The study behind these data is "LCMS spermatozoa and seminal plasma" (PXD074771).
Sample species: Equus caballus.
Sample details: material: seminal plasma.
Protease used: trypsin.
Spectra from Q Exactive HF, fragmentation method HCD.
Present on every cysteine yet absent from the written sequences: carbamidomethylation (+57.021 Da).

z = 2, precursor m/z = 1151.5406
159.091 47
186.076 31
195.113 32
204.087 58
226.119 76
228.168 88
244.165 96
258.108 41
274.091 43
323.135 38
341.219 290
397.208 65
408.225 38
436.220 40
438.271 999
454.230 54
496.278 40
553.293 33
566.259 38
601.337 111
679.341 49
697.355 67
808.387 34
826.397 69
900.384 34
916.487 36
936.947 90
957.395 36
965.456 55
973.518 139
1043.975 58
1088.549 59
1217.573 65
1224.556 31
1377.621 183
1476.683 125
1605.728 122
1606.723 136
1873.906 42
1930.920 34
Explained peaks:
* 195.113 = int PP
* 226.119 = b3-H2O
* 244.165 = y2
* 258.108 = int AEG
* 341.219 = y3
* 397.208 = int PGLE
* 438.271 = y4
* 496.278 = int PGLEV
* 566.259 = b7-H2O
* 601.337 = y5
* 679.341 = b8-H2O
* 697.355 = b8
* 808.387 = b9-H2O
* 826.397 = b9
* 916.487 = y8
* 936.947 = y17++
* 965.456 = y18++
* 973.518 = y9
* 1088.549 = y10
* 1217.573 = y11
* 1377.621 = y12
* 1476.683 = y13
* 1605.728 = y14
* 1606.723 = y14 isotope
ID: ATAEGPGLEVCEDGPAFYPPPK (confident, 99%)
Precursor error: +1.9 ppm
Intensity explained: 81%
Backbone bonds with an ion: 13 of 21
From protein: Ribonuclease T2 (RNASET2, F6XNT7)
Location: 189-210
Observed mass: 2301.067 Da